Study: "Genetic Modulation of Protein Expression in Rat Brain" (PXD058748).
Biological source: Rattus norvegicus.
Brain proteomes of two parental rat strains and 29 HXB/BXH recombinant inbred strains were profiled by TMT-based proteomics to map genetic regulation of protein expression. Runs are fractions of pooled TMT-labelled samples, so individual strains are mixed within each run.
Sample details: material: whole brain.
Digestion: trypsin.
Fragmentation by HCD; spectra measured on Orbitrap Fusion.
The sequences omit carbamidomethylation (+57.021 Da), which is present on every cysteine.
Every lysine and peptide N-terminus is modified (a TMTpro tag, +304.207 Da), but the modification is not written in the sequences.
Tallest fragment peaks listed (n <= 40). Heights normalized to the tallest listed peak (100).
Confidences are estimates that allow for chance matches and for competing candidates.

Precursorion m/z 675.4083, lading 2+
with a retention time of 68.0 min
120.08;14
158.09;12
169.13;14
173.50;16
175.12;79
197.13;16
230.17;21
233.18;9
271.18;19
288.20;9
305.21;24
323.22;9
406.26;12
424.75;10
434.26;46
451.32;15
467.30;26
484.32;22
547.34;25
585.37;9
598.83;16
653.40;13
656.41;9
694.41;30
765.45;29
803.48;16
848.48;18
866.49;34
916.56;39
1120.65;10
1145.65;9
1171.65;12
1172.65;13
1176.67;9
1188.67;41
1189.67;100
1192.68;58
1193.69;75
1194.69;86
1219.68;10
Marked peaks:
y1 +R 175.12
y2 +L 288.20
y4 +PV 484.32
y5 +T 585.37
y6 +A 656.41
y7 +F 803.48
y8 +L 916.56
b1 +E 434.26
b2 +L 547.34
b3 +F 694.41
b4 +A 765.45
b5 +T 866.49
y1-17 158.09
y2-17 271.18
y4-17 467.30
b5-18 848.48
a1 406.26
internal PV-28 169.13
internal PV 197.13
imm(F) 120.08
intact tag 305.21
Suggested sequence: ELFATPVLR - 0.99
Theoretical neutral mass: 1348.8039 Da; Error: -1.4 ppm; Bonds covered: 7 of 8; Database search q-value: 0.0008; Observed mass: 1348.802 Da